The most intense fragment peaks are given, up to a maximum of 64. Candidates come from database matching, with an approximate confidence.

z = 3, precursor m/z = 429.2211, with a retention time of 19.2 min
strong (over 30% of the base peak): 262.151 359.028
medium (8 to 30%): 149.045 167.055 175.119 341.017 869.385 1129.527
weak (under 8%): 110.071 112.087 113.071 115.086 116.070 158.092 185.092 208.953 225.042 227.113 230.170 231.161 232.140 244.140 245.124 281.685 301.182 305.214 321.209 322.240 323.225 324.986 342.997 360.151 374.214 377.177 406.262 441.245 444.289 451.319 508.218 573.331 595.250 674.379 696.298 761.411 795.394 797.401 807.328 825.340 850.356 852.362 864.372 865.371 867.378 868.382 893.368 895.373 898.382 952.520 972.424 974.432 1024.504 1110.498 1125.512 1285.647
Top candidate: (tmtpro)-RETSMDSR
Assignment confidence: near certain
Alternative assignments: none close
Mods: a TMTpro tag on the N-terminus
Molecular formula: C44[13C]7H89N15[15N]2O19S
Theoretical neutral mass: 1284.6417 Da
Mass error: -0.2 ppm
Intensity explained: 34%
Bond coverage: 7 of 7
From protein: PC4 and SFRS1-interacting protein (Psip1, Q99JF8)
Residues the ladder does not order: none
Peak annotations:
  112.087 imm(R-NH3)
  158.092 y1-NH3
  175.119 y1
  231.161 b1++
  244.140 y2-H2O
  245.124 y2-NH3
  262.151 y2
  305.214 whole tag
  360.151 y3-NH3
  377.177 y3
  508.218 y4
  573.331 b2-NH3
  595.250 y5
  674.379 b3-NH3
  696.298 y6
  761.411 b4-NH3
  807.328 y7-H2O
  825.340 y7
  1024.504 b6
  1285.647 parent

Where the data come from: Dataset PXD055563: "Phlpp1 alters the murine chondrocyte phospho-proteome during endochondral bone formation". organism=Mus musculus. Digested with trypsin. Instrument = Orbitrap Fusion Lumos.